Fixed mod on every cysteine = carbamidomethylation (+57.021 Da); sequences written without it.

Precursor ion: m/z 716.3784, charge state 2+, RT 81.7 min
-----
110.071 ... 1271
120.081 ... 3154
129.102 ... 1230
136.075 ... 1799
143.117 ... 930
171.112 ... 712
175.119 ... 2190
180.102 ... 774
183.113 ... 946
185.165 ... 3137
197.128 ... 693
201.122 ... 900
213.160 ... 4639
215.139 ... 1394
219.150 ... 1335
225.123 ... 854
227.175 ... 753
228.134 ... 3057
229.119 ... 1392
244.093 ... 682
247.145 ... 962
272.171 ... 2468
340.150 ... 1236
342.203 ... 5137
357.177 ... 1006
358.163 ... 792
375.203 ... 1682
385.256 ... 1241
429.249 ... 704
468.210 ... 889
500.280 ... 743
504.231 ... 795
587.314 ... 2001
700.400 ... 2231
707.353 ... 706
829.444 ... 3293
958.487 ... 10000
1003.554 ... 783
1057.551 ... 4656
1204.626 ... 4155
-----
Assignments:
mz,ion
175.119,y(1)
272.171,y(2)
385.256,y(3)
500.280,y(4)
587.314,y(5)
700.400,y(6)
829.444,y(7)
958.487,y(8)
1057.551,y(9)
1204.626,y(10)
228.134,b(3)
375.203,b(4)
143.117,AV-CO internal
171.112,AV internal
183.113,IS-H2O internal
201.122,IS internal
219.150,VF-CO internal
229.119,VE internal
247.145,VF internal
340.150,VEE-H2O internal
358.163,VEE internal
120.081,immonium F
Proposed peptides:
- GAVFVEEISDIPR: 0.99
PTMs: none | Explained intensity: 65% | Cleavages seen: 10 of 12 | Protein match: 4-hydroxy-3-methylbut-2-enyl diphosphate reductase (TGME49_227420, S8EUV8) | Location: 438-450 | Species: Toxoplasma gondii | Order not fixed by the main ion series: G1-V3

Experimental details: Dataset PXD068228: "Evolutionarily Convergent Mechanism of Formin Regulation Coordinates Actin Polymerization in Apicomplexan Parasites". Organism of origin: Toxoplasma gondii ME49. The sample: strain: ME49; extract: in-gel tryptic digest. Proteolysis: trypsin. The measurements were made on Orbitrap Eclipse.